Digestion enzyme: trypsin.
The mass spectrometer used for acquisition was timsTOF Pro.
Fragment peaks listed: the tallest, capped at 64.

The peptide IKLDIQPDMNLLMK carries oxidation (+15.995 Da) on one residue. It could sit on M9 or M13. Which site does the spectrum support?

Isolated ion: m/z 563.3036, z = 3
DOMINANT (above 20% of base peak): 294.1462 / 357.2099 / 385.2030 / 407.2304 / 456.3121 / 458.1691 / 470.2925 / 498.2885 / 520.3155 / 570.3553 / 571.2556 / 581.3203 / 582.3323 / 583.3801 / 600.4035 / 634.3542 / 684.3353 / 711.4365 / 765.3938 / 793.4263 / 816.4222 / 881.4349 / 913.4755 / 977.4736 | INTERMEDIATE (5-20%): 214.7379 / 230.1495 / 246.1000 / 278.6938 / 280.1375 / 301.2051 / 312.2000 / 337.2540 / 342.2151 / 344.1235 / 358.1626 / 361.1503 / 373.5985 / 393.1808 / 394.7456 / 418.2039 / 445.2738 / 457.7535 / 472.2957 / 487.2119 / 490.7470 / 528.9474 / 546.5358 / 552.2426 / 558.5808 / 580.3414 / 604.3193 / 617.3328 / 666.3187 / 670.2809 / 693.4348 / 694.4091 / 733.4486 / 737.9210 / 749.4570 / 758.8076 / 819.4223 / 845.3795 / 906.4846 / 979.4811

M13 fits y2+ at 294.1462, y3+ at 407.2304 and y5+ at 634.3542; the alternative, M9, fails to. Site = M13; peptide = IKLDIQPDMNLLM(+15.99)K.

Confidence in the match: 99%
Fragment ions:
b4+: 470.2925
y8+: 977.4736
y6+: 765.3938
b6+: 711.4365
y2+: 294.1462
y8-CH4SO+: 913.4755
y3+: 407.2304
b5+: 583.3801
y5-CH4SO+: 570.3553
internal-PDMN: 458.1691
y5+: 634.3542
internal-KLD: 357.2099
y4+: 520.3155
y7-CH4SO+: 816.4222
y4-CH4SO+: 456.3121
internal-PDMNLL: 684.3353
b3-H2O+: 337.2540
b6-NH3+: 694.4091
b8-NH3+: 906.4846
internal-PDM: 344.1235
y5-NH3+: 617.3328
y2-CH4SO+: 230.1495